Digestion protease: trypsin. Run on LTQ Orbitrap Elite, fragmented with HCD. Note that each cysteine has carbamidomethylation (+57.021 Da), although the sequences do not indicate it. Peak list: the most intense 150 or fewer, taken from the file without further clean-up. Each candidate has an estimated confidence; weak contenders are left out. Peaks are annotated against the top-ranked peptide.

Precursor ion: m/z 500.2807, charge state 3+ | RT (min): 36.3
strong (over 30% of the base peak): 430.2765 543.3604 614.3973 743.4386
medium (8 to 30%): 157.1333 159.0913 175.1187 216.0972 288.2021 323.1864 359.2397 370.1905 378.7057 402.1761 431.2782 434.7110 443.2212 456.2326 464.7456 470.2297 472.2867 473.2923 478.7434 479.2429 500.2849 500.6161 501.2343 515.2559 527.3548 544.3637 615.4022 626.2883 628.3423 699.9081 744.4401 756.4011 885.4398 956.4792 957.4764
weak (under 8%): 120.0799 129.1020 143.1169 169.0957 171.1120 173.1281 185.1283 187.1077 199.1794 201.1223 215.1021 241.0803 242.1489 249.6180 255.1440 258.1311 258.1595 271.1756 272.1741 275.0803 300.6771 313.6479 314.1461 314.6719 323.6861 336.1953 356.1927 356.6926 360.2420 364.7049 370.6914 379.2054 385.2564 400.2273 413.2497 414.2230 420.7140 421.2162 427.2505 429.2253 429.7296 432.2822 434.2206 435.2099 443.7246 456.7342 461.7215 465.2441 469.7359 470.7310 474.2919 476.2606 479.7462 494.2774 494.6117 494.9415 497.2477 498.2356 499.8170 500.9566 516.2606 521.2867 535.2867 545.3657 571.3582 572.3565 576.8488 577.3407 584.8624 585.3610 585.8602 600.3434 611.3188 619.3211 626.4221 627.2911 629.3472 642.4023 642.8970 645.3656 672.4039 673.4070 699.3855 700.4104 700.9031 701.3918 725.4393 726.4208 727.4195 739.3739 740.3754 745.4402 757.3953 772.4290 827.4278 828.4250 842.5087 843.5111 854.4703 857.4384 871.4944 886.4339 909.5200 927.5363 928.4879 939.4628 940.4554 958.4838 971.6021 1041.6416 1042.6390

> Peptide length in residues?
It contains 13 residues.

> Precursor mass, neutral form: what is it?
Mass (neutral) 1497.820 Da, computed as (m/z − 1.00728) × 3.

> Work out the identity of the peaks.
175.1187 (y1); 288.2021 (y2); 359.2397 (y3); 430.2765 (y4); 543.3604 (y5); 614.3973 (y6); 743.4386 (y7); 871.4944 (y8); 400.2273 (b3); 515.2559 (b4); 258.1311 (b4(2+)); 628.3423 (b5); 314.6719 (b5(2+)); 756.4011 (b6); 378.7057 (b6(2+)); 885.4398 (b7); 443.2212 (b7(2+)); 956.4792 (b8); 478.7434 (b8(2+)); 535.2867 (b9(2+)); 271.1756 (y2-17); 413.2497 (y4-17); 726.4208 (y7-17); 854.4703 (y8-17); 427.2505 (y8-18(2+)); 497.2477 (b4-18); 498.2356 (b4-17); 249.6180 (b4-17(2+)); 611.3188 (b5-17); 739.3739 (b6-17); 370.1905 (b6-17(2+)); 434.2206 (b7-18(2+)); 434.7110 (b7-17(2+)); 469.7359 (b8-18(2+)); 470.2297 (b8-17(2+)); 600.3434 (a5); 928.4879 (a8); 494.2774 (p-18(3+)); 494.6117 (p-17(3+)); 500.2849 (p(3+)); 157.1333 (int AI-28); 185.1283 (int AI); 242.1489 (int LQ); 360.2420 (y3 iso1); 370.6914 (b6-17(2+) iso1); 379.2054 (b6(2+) iso1); 431.2782 (y4 iso1); 432.2822 (y4 iso2); 435.2099 (b7-17(2+) iso1); 443.7246 (b7(2+) iso1); 470.7310 (b8-17(2+) iso1); 479.2429 (b8(2+) iso1); 479.7462 (b8(2+) iso2); 494.9415 (p-17(3+) iso1); 500.6161 (p(3+) iso1); 516.2606 (b4 iso1); 544.3637 (y5 iso1); 545.3657 (y5 iso2); 615.4022 (y6 iso1); 629.3472 (b5 iso1); 727.4195 (y7-17 iso1); 740.3754 (b6-17 iso1); 744.4401 (y7 iso1); 745.4402 (y7 iso2); 957.4764 (b8 iso1); 958.4838 (b8 iso2)

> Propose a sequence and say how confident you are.
* KRDDLQEAIAALR 0.99